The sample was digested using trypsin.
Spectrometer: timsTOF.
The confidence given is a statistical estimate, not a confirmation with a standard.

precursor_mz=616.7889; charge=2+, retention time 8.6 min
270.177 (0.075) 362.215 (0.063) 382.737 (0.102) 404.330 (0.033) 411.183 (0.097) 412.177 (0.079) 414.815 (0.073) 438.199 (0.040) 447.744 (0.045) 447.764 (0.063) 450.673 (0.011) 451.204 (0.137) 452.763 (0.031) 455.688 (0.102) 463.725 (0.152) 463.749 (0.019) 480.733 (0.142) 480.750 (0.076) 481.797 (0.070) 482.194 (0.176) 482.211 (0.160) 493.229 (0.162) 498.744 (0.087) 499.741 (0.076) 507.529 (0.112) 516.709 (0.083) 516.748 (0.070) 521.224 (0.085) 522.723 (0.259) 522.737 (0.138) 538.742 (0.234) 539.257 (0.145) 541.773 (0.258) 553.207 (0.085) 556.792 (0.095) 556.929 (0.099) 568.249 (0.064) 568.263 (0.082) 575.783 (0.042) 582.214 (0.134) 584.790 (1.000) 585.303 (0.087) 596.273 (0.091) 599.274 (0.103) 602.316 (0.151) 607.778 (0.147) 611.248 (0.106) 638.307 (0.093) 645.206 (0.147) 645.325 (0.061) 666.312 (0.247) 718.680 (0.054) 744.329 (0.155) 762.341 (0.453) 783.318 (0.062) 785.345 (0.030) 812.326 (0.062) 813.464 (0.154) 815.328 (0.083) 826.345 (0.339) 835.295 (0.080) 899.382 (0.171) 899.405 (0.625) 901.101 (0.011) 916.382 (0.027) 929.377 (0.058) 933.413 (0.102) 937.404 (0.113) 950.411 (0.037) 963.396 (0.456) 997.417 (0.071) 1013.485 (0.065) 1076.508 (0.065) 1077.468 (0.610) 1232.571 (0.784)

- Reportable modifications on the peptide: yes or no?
  Yes. To be listed: carbamidomethylation on C5 and oxidation on M7.

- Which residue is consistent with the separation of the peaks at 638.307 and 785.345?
  The spacing comes out at 147.038. That corresponds to methionine (M) with oxidation, residue mass 147.035.

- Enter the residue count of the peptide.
  Peptide length = 11 residues.

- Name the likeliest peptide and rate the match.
  #1 GVLHC(cam)AM(ox)ETAK [99%]

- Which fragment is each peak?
  666.312 -> y6+, 826.345 -> y7+, 963.396 -> y8+, 482.211 -> y8++, 538.742 -> y9++, 270.177 -> b3+, 638.307 -> b6+, 785.345 -> b7+, 602.316 -> y6-CH4SO+, 762.341 -> y7-CH4SO+, 899.405 -> y8-CH4SO+, 997.417 -> b9-H2O+, 584.790 -> parent-CH4SO++, 607.778 -> parent-H2O++, 1232.571 -> parent+

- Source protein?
  Mitochondrial dicarboxylate carrier (SLC25A10, A0AAA9TQD3), residues 236 to 246.

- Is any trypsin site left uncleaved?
  None were missed.